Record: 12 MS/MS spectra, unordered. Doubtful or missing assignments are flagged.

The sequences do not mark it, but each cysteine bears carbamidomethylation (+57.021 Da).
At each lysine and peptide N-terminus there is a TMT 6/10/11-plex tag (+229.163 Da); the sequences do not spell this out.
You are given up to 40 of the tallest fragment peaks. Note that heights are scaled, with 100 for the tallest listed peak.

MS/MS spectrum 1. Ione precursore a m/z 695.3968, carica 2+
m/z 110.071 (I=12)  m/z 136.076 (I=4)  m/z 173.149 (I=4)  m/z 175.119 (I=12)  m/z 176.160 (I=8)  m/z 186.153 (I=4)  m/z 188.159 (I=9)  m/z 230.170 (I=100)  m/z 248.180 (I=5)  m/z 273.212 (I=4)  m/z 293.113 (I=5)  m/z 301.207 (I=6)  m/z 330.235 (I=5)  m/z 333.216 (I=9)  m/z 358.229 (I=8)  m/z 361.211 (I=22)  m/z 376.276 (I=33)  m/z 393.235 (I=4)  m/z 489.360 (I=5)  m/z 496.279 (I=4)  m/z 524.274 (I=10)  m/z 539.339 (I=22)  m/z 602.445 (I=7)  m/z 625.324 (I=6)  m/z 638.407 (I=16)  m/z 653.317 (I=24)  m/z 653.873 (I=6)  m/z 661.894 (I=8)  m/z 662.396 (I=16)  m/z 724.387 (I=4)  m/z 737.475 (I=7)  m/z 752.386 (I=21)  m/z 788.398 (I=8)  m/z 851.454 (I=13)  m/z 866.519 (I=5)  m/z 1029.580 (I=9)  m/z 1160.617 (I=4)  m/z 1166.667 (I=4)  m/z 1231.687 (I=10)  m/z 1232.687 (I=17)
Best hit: MYEVVYK
P(correct): 99%
Precursor mass error: +0.8 ppm | Organism: Rattus norvegicus
Annotation: 230.170: whole tag | 376.276: y1+ | 653.317: b3+ | 539.339: y2+ | 361.211: b1+ | 752.386: b4+ | 638.407: y3+ | 851.454: b5+ | 524.274: b2+ | 1029.580: y6+ | 333.216: a1+ | 737.475: y4+ | 625.324: a3+ | 866.519: y5+ | 293.113: internal-YE | 724.387: a4+ | 496.279: a2+ | 136.076: imm Y

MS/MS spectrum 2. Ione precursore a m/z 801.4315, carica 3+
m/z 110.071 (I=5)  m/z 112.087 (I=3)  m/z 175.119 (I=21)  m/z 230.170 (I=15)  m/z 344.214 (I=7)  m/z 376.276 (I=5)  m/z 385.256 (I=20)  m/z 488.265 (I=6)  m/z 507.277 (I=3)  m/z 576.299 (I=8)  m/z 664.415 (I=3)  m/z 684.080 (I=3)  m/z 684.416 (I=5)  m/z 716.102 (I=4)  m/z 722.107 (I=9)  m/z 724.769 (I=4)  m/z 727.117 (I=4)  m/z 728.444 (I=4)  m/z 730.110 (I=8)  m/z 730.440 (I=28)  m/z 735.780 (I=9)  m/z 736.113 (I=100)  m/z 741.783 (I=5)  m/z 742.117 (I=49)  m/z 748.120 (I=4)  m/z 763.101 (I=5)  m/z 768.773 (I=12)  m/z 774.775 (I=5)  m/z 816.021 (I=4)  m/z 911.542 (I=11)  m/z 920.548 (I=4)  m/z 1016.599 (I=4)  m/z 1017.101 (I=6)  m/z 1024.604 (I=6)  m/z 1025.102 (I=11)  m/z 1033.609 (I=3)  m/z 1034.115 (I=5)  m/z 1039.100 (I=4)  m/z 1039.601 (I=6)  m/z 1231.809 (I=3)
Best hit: NYS[+79.9663]VGSRPLKPLS[+79.9663]PLR
P(correct): 90%
Precursor mass error: +1.5 ppm | Organism: Rattus norvegicus
Annotation: 175.119: y1+ | 385.256: y3+ | 230.170: whole tag | 768.773: prec-H3PO4+++ | 576.299: b3-H3PO4+ | 344.214: b1+ | 488.265: b7-H3PO4++ | 816.021: y13-H3PO4++ | 664.415: y6-H3PO4+ | 1231.809: y9-H3PO4+ | 112.087: imm R-NH3 | 507.277: b2+

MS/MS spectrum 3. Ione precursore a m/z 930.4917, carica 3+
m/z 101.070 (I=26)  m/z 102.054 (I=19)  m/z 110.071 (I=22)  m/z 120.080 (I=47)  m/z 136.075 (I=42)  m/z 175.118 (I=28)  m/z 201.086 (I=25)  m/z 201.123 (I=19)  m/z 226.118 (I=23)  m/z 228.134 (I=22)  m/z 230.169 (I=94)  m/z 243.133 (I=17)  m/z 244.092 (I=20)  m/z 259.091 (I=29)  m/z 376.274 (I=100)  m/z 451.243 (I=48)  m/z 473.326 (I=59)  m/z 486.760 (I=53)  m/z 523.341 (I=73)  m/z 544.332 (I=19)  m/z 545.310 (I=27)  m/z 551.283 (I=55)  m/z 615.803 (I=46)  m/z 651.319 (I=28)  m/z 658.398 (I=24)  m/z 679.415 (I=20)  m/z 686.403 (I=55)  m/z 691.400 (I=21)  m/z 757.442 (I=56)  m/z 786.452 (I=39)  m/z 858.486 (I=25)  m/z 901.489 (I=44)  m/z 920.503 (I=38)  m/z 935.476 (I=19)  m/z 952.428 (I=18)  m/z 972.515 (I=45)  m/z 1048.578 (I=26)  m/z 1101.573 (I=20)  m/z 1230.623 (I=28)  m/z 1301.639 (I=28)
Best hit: TVDLQDAEEAVELVQYAYFK
P(correct): 99%
Precursor mass error: -1.6 ppm
Annotation: 376.274: y1+ | 230.169: whole tag | 523.341: y2+ | 757.442: y4+ | 686.403: y3+ | 120.080: imm F | 972.515: b7+ | 901.489: b6+ | 136.075: imm Y | 786.452: b5+ | 920.503: y5+ | 259.091: internal-EE | 1301.639: b10+ | 545.310: b3+ | 101.070: imm Q | 201.086: internal-AE | 658.398: b4+ | 228.134: internal-VQ | 244.092: internal-QD | 102.054: imm E | 243.133: internal-EL

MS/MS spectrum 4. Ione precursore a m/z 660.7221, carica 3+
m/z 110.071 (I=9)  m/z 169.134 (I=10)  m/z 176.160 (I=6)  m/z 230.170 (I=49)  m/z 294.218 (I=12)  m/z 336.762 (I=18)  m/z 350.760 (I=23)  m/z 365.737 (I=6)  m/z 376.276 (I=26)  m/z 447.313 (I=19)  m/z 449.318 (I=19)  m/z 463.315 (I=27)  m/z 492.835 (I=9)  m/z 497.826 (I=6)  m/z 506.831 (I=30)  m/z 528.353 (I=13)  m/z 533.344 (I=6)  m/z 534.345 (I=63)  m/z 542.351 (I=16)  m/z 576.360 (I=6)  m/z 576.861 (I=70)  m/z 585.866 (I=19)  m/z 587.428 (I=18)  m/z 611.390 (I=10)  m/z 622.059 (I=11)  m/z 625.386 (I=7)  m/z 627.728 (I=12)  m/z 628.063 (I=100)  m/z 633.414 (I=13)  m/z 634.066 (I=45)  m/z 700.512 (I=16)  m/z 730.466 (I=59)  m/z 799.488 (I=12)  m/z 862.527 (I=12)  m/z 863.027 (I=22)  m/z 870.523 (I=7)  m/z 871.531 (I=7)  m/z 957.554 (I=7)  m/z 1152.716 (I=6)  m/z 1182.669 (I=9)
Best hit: KLPQSAS[+79.9663]PVSAK
P(correct): 98%
Precursor mass error: +1.0 ppm | Organism: Rattus norvegicus
Annotation: 628.063: prec-H3PO4+++ | 576.861: b7-H3PO4++ | 534.345: y3+ | 730.466: y5+ | 230.170: whole tag | 506.831: b5++ | 463.315: b4++ | 376.276: y1+ | 350.760: b2++ | 447.313: y2+ | 587.428: b1+ | 542.351: b6++ | 700.512: b2+ | 633.414: y4+ | 294.218: b1++ | 799.488: y6-H3PO4+ | 1182.669: y10-H3PO4+ | 625.386: b8-H3PO4++ | 957.554: y8-H3PO4+ | 871.531: y7-H3PO4+ 13C | 870.523: y7-H3PO4+ | 533.344: b6-H2O++ | 365.737: y5++ | 497.826: b5-H2O++ | 1152.716: b7-H3PO4+

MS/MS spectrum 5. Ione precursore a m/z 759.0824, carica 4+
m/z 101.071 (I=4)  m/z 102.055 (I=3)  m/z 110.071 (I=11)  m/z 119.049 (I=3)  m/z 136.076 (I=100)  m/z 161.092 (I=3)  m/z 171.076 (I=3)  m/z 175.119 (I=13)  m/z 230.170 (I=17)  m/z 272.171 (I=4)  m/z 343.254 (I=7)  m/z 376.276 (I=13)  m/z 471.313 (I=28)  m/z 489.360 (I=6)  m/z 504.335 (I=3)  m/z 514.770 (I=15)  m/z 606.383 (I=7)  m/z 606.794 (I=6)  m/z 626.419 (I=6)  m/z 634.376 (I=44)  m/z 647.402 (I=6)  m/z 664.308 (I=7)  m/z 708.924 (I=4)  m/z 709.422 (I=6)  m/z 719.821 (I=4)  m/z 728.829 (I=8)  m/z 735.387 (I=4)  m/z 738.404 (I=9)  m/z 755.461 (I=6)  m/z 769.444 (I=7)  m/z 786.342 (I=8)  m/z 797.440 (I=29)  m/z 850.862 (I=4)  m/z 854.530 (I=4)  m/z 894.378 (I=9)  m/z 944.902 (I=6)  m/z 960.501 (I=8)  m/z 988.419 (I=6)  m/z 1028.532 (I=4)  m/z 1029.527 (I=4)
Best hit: LQYYYSTSEDEDS[+79.9663]DHEDKDR
P(correct): 99%
Precursor mass error: +1.3 ppm
Annotation: 136.076: imm Y | 634.376: b3+ | 797.440: b4+ | 471.313: b2+ | 230.170: whole tag | 514.770: y6++ | 175.119: y1+ | 110.071: imm H | 894.378: y13-H3PO4++ | 786.342: y11-H3PO4++ | 728.829: y10-H3PO4++ | 960.501: b5+ | 606.383: a3+ | 343.254: b1+ | 664.308: y9-H3PO4++ | 769.444: a4+ | 606.794: y8-H3PO4++ | 944.902: y14-H3PO4++ | 647.402: y3+ | 988.419: y15-H3PO4++ | 1029.527: b6-H2O+ | 850.862: y12-H3PO4++ | 1028.532: y6+ | 101.071: imm Q | 102.055: imm E

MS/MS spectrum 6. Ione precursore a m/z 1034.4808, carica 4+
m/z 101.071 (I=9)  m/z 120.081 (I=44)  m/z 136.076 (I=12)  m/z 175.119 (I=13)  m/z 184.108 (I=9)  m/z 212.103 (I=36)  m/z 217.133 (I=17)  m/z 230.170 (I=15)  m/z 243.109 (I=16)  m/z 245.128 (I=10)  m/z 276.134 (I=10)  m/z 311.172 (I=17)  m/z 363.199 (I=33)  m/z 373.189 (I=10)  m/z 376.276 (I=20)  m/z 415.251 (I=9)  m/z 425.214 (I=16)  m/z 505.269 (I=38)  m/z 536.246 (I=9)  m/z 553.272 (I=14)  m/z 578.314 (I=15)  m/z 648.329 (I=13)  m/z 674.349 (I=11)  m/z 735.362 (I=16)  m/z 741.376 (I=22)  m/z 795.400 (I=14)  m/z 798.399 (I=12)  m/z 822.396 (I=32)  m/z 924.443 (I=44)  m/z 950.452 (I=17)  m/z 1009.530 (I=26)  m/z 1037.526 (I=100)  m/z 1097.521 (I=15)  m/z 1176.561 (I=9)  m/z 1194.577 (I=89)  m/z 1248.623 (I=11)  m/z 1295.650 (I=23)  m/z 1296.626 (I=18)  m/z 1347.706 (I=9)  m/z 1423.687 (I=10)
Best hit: GQYYGGS[+79.9663]LPNVNQIGSSSMDLSFQTPFQSSGLDTSR
P(correct): 90%
Precursor mass error: +1.5 ppm | Organism: Rattus norvegicus
Annotation: 1037.526: b8-H3PO4+ | 1194.577: y11+ | 924.443: b7-H3PO4+ | 120.081: imm F | 212.103: internal-PN | 363.199: y3+ | 822.396: y8+ | 741.376: b4+ | 311.172: internal-PNV | 950.452: y9+ | 217.133: internal-PF-CO | 243.109: internal-NQ | 425.214: internal-PNVN | 735.362: y7+ | 578.314: b3+ | 230.170: whole tag | 1097.521: y10+ | 553.272: internal-PNVNQ | 648.329: y6+ | 175.119: y1+ | 136.076: imm Y | 798.399: b5+ | 1248.623: b10-H3PO4+ | 245.128: internal-PF | 1423.687: y13+ | 276.134: internal-FQ | 373.189: internal-PFQ | 101.071: imm Q | 415.251: b2+ | 184.108: internal-PN-CO | 1176.561: y11-H2O+

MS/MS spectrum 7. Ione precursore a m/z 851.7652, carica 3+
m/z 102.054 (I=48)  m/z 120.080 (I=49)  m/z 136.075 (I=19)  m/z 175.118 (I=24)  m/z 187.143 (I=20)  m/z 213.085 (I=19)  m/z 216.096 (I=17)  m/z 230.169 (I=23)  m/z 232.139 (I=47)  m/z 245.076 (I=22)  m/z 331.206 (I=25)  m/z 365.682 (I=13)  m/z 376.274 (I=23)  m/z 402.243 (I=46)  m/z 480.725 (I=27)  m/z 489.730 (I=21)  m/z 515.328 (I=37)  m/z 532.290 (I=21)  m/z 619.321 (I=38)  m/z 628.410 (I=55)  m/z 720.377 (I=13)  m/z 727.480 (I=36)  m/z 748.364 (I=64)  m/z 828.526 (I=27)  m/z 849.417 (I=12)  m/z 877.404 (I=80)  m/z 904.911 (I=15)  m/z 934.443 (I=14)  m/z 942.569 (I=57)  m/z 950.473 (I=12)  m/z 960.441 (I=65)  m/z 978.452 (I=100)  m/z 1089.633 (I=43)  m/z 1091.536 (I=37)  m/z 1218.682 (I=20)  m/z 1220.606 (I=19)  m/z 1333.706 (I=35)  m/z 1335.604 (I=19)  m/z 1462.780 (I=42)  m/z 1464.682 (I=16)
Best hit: STNSEETIEDEFNTVLLAVGR
P(correct): 99%
Precursor mass error: -2.8 ppm | Organism: Rattus norvegicus
Annotation: 978.452: b7+ | 877.404: b6+ | 960.441: b7-H2O+ | 748.364: b5+ | 942.569: y9+ | 628.410: y6+ | 120.080: imm F | 102.054: imm E | 232.139: y2+ | 402.243: y4+ | 1089.633: y10+ | 619.321: b4+ | 1091.536: b8+ | 515.328: y5+ | 727.480: y7+ | 1333.706: y12+ | 828.526: y8+ | 331.206: y3+ | 175.118: y1+ | 230.169: whole tag | 245.076: internal-ED | 532.290: b3+ | 1218.682: y11+ | 1335.604: b10+ | 216.096: internal-TN

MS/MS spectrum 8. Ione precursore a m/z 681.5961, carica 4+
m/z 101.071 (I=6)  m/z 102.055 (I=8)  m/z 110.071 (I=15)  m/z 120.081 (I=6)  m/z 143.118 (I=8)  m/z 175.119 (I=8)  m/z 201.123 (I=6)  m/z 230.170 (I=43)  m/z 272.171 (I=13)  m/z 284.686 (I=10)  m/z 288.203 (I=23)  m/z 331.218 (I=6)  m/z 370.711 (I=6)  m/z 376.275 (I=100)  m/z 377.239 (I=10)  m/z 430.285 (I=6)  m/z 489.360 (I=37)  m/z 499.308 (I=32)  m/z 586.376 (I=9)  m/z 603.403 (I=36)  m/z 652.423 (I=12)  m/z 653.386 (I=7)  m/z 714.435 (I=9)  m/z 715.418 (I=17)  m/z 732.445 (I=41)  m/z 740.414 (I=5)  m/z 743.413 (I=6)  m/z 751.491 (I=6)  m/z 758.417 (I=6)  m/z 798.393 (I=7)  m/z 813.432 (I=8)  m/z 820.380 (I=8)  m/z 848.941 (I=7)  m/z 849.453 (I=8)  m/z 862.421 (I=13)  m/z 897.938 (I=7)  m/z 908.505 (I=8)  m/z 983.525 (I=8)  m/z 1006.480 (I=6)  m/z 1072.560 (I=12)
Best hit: TVS[+79.9663]PGSVS[+79.9663]PIHGQGQAVENLK
P(correct): 98%
Precursor mass error: +2.0 ppm
Annotation: 376.275: y1+ | 230.170: whole tag | 732.445: y4+ | 489.360: y2+ | 603.403: y3+ | 499.308: b3-H3PO4+ | 715.418: y4-NH3+ | 110.071: imm H | 862.421: b15-H3PO4++ | 586.376: y3-NH3+ | 714.435: y4-H2O+ | 102.055: imm E | 820.380: b6-H2O+ | 897.938: b16-H3PO4++ | 653.386: b5-H3PO4+ | 798.393: y20+++ | 1006.480: b8-H3PO4+ | 101.071: imm Q | 430.285: b2+ | 331.218: b1+ | 740.414: b6-H3PO4+

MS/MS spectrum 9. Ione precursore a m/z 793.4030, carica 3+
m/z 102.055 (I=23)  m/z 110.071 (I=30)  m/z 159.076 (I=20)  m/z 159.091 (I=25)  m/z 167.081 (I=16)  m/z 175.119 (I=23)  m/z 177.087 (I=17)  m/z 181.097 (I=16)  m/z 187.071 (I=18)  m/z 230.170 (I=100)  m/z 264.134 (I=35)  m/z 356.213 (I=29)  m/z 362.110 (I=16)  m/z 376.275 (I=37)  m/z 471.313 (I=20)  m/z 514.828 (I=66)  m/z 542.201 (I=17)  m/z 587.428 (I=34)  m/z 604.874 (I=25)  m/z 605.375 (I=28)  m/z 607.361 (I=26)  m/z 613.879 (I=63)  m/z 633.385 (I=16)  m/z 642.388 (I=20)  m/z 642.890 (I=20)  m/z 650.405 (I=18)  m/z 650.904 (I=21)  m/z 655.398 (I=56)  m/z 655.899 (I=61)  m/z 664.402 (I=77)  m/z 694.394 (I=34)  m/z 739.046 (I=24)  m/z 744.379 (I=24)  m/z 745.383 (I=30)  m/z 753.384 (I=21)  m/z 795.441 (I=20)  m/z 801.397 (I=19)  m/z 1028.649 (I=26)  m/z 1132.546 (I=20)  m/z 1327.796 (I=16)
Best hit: KPASVSPTTPPS[+79.9663]PTEGEAS
P(correct): 80%
Not ruled out: KPASVSPTTPPSPT[+79.9663]EGEAS (prob. 10%)
Organism: Rattus norvegicus
Annotation, taking the likeliest candidate: 230.170: whole tag | 664.402: b9++ | 514.828: b6++ | 613.879: b8++ | 655.899: b9-H2O++ 13C | 655.398: b9-H2O++ | 587.428: b1+ | 605.375: b8-H2O++ 13C | 1028.649: b6+ | 604.874: b8-H2O++ | 102.055: imm E | 471.313: b5++ | 159.076: y2-H2O+ | 187.071: internal-EG | 177.087: y2+ | 362.110: internal-PPS[+79.9663] | 1327.796: b9+

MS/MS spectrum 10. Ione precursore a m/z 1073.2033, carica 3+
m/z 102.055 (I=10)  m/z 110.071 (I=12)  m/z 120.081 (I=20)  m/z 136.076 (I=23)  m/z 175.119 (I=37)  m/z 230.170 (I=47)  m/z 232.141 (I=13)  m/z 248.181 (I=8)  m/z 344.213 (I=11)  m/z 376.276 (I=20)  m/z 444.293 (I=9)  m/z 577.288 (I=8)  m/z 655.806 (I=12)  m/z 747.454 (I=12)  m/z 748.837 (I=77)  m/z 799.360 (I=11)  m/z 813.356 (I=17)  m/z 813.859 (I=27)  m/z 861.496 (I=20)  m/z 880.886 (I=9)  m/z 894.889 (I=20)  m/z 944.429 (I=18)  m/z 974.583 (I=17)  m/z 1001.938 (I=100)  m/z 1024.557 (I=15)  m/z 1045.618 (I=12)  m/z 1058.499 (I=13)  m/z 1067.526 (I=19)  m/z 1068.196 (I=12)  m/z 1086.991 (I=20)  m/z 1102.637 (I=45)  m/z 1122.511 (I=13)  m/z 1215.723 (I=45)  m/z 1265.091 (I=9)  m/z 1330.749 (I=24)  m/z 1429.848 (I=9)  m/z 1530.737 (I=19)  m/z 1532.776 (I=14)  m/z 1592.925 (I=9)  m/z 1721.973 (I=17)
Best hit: NCGSFTREEADEYVDIGALNGVFVLGR
P(correct): 99%
Precursor mass error: +5.2 ppm | Organism: Rattus norvegicus
Annotation: 1001.938: b15++ | 748.837: b11++ | 230.170: whole tag | 1215.723: y12+ | 1102.637: y11+ | 175.119: y1+ | 813.859: b12++ 13C | 1330.749: y13+ | 136.076: imm Y | 120.081: imm F | 894.889: b13++ | 1086.991: b17++ | 861.496: y8+ | 1067.526: prec-NH3+++ | 944.429: b14++ | 974.583: y9+ | 813.356: b12++ | 232.141: y2+ | 1122.511: b18++ | 655.806: b9++ | 1045.618: y10+ | 747.454: y7+ | 344.213: b1+ | 102.055: imm E | 444.293: y4+

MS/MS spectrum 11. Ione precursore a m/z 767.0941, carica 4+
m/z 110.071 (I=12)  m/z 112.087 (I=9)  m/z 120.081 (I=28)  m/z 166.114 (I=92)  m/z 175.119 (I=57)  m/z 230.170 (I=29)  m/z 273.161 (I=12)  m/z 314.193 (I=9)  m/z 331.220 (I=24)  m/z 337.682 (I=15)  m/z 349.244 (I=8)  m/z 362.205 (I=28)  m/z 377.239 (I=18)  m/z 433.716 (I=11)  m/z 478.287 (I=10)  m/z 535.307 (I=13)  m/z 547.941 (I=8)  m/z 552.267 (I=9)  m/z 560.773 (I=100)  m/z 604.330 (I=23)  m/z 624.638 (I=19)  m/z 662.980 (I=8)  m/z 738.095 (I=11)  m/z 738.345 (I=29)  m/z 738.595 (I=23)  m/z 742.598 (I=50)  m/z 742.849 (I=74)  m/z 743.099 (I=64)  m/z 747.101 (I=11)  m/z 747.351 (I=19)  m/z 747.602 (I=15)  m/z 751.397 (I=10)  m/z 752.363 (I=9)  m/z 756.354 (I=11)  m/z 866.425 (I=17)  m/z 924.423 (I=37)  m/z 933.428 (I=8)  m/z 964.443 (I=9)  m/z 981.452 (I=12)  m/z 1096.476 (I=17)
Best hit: FTGS[+79.9663]FDDDTELHRDPYGEEVDRR
P(correct): 99%
Precursor mass error: +2.3 ppm
Annotation: 560.773: y9++ | 166.114: y2++ | 742.849: prec-H3PO4++++ 13C | 743.099: prec-H3PO4++++ 13C2 | 175.119: y1+ | 742.598: prec-H3PO4++++ | 924.423: b14-H3PO4++ | 230.170: whole tag | 120.081: imm F | 331.220: y2+ | 604.330: b4-H3PO4+ | 624.638: y15+++ | 377.239: b1+ | 1096.476: b8-H3PO4+ | 866.425: b6-H3PO4+ | 337.682: y5++ | 535.307: b3+ | 273.161: y4++ | 981.452: b7-H3PO4+ | 110.071: imm H | 756.354: y12-NH3++ | 478.287: b2+ | 751.397: b5-H3PO4+ | 314.193: y2-NH3+ | 112.087: imm R-NH3 | 662.980: y16+++ | 349.244: a1+ | 547.941: y13+++

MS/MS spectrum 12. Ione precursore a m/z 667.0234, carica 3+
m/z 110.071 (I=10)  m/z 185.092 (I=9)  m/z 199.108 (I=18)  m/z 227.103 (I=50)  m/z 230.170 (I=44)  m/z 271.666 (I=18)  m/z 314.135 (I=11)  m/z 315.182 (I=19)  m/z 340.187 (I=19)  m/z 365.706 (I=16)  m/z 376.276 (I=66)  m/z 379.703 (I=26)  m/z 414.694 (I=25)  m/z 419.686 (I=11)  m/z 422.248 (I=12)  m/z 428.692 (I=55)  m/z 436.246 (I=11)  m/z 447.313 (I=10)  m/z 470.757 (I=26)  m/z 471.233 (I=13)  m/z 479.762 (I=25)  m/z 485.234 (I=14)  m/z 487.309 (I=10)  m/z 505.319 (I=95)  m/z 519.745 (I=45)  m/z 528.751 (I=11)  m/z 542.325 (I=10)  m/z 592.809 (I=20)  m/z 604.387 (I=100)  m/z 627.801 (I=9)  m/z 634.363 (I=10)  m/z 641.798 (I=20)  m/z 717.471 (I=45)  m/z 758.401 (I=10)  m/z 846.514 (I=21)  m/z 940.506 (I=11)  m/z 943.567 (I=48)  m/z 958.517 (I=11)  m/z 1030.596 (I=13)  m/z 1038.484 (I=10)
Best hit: RSS[+79.9663]SELSPEIVEK
P(correct): 65%
Not ruled out: RS[+79.9663]SSELSPEIVEK (prob. 30%); RSSS[+79.9663]ELSPEIVEK (prob. 5%)
Organism: Rattus norvegicus
Annotation, taking the likeliest candidate: 604.387: y3+ | 505.319: y2+ | 376.276: y1+ | 428.692: b5++ | 227.103: internal-PE | 943.567: y6+ | 519.745: b7-H2O++ | 717.471: y4+ | 230.170: whole tag | 379.703: b5-H3PO4++ | 479.762: b7-H3PO4++ | 846.514: y5+ | 592.809: b9-H3PO4++ | 641.798: b9++ | 315.182: b4-H3PO4++ | 340.187: internal-PEI | 199.108: internal-PE-CO | 271.666: b3-H3PO4++ | 485.234: b6++ | 1030.596: y7+ | 419.686: b5-H2O++ | 314.135: internal-SPE | 436.246: b6-H3PO4++ | 958.517: b7-H3PO4+ | 528.751: b7++ | 542.325: b3-H3PO4+ | 634.363: prec-H3PO4+++ | 758.401: b5-H3PO4+ | 1038.484: b7-H2O+ | 487.309: y2-H2O+ | 185.092: internal-SP

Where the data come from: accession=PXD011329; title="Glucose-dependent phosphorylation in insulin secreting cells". In terms of species, the sample is from Rattus norvegicus. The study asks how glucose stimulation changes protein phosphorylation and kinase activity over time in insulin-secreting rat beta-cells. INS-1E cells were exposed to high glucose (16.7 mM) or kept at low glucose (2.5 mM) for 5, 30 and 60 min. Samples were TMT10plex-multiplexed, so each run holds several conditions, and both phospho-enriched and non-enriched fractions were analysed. Protease used: trypsin. The data come from LTQ Orbitrap Elite.